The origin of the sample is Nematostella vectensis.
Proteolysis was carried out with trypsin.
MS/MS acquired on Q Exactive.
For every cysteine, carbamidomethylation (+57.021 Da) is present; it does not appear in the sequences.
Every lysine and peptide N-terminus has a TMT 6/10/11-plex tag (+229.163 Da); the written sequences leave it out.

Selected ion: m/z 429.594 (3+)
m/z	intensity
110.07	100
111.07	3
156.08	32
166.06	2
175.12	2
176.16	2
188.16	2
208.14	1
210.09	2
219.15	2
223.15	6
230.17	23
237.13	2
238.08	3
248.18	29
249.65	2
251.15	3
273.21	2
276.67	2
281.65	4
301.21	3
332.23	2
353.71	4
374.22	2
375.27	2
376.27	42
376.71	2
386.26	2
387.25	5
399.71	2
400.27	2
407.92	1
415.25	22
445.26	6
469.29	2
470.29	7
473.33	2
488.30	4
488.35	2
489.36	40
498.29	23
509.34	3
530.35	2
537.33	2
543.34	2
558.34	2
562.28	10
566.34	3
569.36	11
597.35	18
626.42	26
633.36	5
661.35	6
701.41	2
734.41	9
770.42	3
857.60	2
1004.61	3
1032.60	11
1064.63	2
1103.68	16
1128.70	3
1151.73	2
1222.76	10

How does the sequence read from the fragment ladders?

Precursor (3+) at m/z 429.594: neutral mass 1285.760 Da.

Starting from water plus a proton (19.018), the y series reads from the C-terminus:
y1 376.27: +357.25 = K(+229.16)
y2 489.36: +113.09 = L/I
y3 626.42: +137.06 = H
The whole peptide (MH+) lies 660.35 above the last y ion, matching an unassigned stretch

b series | from N-terminus | start H+ (1.007):
b1 301.21: +300.20 = A with the terminal +229.16
b2 415.25: +114.04 = N
b3 562.28: +147.03 = M(+15.99)
b4 661.35: +99.07 = V
Spacing between the final b ion and MH+ minus water: 607.41 = an unassigned stretch

The peptide assignment is ANM[Oxidation]VHIK, for which the calculated mass is 1285.758 Da. The masses do not tell L from I, so that choice is not read from the ladders.

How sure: almost certain
Interpreted peaks:
| m/z | ion |
|---|---|
| 110.07 | Imm-H |
| 376.27 | y1 |
| 489.36 | y2 |
| 626.42 | y3 |
| 230.17 | tag ion |
| 498.29 | b3-CH4SO |
| 415.25 | b2 |
| 597.35 | b4-CH4SO |
| 562.28 | b3 |
| 734.41 | b5-CH4SO |
| 661.35 | b4 |
| 223.15 | HI-CO internal |
| 633.36 | a4 |
| 387.25 | a2 |
| 301.21 | b1 |
| 251.15 | HI internal |
| 111.07 | Imm-H isotope |
| 273.21 | a1 |
| 399.71 | b5²⁺ |
| 237.13 | VH internal |